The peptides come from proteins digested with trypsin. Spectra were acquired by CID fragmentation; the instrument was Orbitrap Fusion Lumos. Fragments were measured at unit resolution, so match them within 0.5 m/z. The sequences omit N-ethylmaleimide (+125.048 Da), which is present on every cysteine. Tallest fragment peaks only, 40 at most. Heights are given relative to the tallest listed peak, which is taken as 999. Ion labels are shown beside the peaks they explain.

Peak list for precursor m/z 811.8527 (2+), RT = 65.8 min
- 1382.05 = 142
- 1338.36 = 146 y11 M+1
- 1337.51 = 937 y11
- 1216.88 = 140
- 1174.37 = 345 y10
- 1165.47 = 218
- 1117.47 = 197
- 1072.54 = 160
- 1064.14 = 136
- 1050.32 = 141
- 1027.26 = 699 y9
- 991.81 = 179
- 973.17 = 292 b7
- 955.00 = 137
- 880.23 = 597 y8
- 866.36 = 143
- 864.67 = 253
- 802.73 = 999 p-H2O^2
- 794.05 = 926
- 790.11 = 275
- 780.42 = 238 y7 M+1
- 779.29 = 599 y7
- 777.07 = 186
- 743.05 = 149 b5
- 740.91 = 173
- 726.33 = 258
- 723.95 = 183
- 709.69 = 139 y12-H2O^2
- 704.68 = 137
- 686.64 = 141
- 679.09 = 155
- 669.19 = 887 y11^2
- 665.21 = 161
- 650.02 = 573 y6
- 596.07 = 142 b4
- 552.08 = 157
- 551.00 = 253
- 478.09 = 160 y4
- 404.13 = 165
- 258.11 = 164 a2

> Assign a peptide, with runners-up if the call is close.
WVYM[Oxidation]FTEGDATMR
ID confidence: firm, 99%
Other contenders: none in contention

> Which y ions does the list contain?
y4, y6, y7, y8, y9, y10 and y11.